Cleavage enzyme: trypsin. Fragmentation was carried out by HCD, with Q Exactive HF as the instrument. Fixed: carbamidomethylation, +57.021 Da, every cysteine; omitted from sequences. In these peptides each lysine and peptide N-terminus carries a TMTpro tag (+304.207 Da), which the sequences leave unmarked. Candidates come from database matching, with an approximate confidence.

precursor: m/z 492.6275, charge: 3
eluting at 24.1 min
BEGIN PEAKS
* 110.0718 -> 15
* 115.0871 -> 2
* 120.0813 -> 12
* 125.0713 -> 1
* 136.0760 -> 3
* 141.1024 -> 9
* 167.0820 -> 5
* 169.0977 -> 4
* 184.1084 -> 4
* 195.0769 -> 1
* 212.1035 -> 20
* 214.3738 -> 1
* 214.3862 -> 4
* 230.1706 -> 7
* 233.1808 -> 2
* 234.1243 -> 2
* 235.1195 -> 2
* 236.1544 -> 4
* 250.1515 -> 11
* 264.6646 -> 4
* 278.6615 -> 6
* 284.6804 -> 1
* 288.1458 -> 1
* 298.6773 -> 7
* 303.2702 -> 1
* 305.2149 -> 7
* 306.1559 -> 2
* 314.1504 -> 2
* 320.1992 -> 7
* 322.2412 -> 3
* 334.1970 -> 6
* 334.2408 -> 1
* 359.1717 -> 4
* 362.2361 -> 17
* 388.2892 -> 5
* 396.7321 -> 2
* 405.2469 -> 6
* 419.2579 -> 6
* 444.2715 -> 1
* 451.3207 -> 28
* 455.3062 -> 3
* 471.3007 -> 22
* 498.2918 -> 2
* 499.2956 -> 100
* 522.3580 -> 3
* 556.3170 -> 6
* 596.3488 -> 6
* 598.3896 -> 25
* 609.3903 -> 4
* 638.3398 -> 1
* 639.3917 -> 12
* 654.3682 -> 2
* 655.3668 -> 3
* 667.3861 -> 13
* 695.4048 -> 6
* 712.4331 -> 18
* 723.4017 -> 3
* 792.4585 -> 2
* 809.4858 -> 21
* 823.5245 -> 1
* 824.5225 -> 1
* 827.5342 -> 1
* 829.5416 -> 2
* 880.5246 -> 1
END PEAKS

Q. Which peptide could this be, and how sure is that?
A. GHPAPNFK
Est. probability: 99%

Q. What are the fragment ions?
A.
- imm(H), 110.0718
- imm(F), 120.0813
- int PA-CO, 141.1024
- int PA, 169.0977
- int PN-CO, 184.1084
- int PN, 212.1035
- int HP, 235.1195
- b2++, 250.1515
- b3++, 298.6773
- cleaved tag, 305.2149
- int HPA, 306.1559
- b4++, 334.1970
- a1, 334.2408
- int PNF, 359.1717
- b1, 362.2361
- y4-NH3++, 396.7321
- y4++, 405.2469
- y1, 451.3207
- a2, 471.3007
- b2, 499.2956
- b3, 596.3488
- y2, 598.3896
- a4, 639.3917
- b4, 667.3861
- y3-NH3, 695.4048
- y3, 712.4331
- y4-NH3, 792.4585
- y4, 809.4858
- y5, 880.5246

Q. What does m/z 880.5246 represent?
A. The ion y5 gives the peak at m/z 880.5246; it corresponds to the last 5 residues (APNFK), charge 1+.